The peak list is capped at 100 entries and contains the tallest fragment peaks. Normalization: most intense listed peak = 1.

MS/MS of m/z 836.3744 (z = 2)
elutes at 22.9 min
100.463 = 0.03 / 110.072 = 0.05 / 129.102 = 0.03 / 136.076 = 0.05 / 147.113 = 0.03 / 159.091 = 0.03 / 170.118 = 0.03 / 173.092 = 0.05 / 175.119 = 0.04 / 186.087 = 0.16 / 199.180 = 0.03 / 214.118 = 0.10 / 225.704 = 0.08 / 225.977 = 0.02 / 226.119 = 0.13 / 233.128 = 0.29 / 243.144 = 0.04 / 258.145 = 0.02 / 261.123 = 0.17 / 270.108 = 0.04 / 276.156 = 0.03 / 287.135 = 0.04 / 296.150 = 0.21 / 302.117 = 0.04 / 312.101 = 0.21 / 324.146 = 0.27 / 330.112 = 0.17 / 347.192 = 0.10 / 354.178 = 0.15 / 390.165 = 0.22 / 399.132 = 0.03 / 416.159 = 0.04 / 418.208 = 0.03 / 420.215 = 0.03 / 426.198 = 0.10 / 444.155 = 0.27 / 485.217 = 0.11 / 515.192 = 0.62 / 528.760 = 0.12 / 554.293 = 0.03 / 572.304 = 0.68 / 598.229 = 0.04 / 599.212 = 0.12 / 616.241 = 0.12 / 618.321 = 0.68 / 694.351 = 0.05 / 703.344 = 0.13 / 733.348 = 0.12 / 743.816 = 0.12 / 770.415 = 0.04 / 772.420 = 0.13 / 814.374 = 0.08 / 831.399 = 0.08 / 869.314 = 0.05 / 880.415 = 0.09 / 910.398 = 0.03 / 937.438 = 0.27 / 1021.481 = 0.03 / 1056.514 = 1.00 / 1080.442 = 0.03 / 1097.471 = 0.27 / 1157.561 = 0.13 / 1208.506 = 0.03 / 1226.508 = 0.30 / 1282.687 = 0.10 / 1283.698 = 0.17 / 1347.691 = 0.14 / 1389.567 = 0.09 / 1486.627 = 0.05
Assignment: C(pyrocam)SVNATPQQMPQAEK (fair)
Assigned peaks: 1056.514 (y9); 572.304 (y5); 515.192 (b5); 444.155 (b4); 312.101 (b3-H2O); 330.112 (b3); 186.087 (int. NA); 354.178 (int. PQQ); 1157.561 (y10); 703.344 (y6); 226.119 (int. PQ); 599.212 (b6-NH3); 616.241 (b6); 528.760 (y9²⁺); 485.217 (int. PQQM); 426.198 (int. PQAE); 214.118 (int. VN); 347.192 (y3); 831.399 (y7); 814.374 (y7-NH3); 173.092 (int. AT); 287.135 (int. NAT); 302.117 (a3); 598.229 (b6-H2O); 416.159 (a4); 129.102 (y1-H2O); 147.113 (y1); 554.293 (y5-H2O); 276.156 (y2); 258.145 (y2-H2O)

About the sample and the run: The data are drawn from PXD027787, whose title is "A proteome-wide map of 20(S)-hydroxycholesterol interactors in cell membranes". Organism(s): Mus musculus. The sample: strain: NIH3T3; material: cell lysate; extract: biotinylated 20(S)-hydroxycholesterol probe pulldown. Digested with trypsin. Spectra were acquired by HCD fragmentation.